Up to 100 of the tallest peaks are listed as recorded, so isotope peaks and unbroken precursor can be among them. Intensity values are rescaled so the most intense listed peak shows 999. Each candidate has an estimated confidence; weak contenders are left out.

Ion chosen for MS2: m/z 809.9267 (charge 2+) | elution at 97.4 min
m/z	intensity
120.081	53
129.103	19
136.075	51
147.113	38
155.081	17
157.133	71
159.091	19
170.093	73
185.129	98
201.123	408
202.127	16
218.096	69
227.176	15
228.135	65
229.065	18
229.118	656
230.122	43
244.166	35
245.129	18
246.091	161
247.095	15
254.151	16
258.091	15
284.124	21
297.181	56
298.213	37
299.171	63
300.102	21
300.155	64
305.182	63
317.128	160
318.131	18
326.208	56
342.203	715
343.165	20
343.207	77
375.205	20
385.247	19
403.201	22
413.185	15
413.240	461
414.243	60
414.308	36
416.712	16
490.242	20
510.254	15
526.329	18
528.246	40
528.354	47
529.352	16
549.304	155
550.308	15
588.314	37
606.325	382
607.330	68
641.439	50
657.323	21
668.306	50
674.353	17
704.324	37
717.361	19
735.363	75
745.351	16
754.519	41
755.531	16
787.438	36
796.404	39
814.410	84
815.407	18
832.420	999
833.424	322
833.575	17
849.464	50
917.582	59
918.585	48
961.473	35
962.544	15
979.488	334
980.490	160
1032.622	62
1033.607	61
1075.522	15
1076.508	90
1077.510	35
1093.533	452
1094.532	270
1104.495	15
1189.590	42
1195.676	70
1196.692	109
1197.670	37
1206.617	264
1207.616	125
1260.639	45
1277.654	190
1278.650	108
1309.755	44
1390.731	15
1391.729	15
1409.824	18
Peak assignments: 147.11 [y(1) +K] | 305.18 [y(3) +GT] | 549.30 [y(5) +PF] | 606.33 [y(6) +G] | 735.36 [y(7) +E] | 832.42 [y(8) +P] | 416.71 [y(8)++] | 979.49 [y(9) +F] | 1093.53 [y(10) +N] | 1206.62 [y(11) +I] | 1277.65 [y(12) +A] | 1390.73 [y(13) +L] | 229.12 [b(2) +DL] | 342.20 [b(3) +L] | 413.24 [b(4) +A] | 526.33 [b(5) +I] | 787.44 [b(7) +NF] | 129.10 [y(1)-H2O] | 588.31 [y(6)-H2O] | 717.36 [y(7)-H2O] | 814.41 [y(8)-H2O] | 961.47 [y(9)-H2O] | 1075.52 [y(10)-H2O] | 1076.51 [y(10)-NH3] | 1189.59 [y(11)-NH3] | 201.12 [a(2)] | 385.25 [a(4)] | 155.08 [internal GP] | 157.13 [internal LA-CO] | 185.13 [internal LA] | 227.18 [internal LL] | 228.14 [internal IN] | 245.13 [internal FP] | 284.12 [internal PEG] | 298.21 [internal LLA] | 299.17 [internal AIN] | 375.21 [internal INF] | 528.25 [internal PEGPF] | 120.08 [imm(F)] | 202.13 [a(2) iso1] | 230.12 [b(2) iso1] | 343.21 [b(3) iso1] | 414.24 [b(4) iso1] | 550.31 [y(5) iso1] | 607.33 [y(6) iso1] | 815.41 [y(8)-H2O iso1] | 833.42 [y(8) iso1] | 980.49 [y(9) iso1] | 1077.51 [y(10)-NH3 iso1] | 1094.53 [y(10) iso1] | 1207.62 [y(11) iso1] | 1278.65 [y(12) iso1] | 1391.73 [y(13) iso1]
Matches:
* DLLAINFPEGPFGTK (prob. 0.99)
Modifications: none
Molecular formula: C76H115N17O22
Calculated monoisotopic mass: 1617.8403 Da
Bonds covered: 11 of 14
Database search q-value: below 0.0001
Protein: Uncharacterized protein (LOC101267245, A0A3Q7GWM7)
Protein positions: 82-96

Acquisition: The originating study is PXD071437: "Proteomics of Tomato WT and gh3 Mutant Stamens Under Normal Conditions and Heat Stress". Organism: Solanum lycopersicum. Proteolytic enzyme: trypsin. The data come from Q Exactive.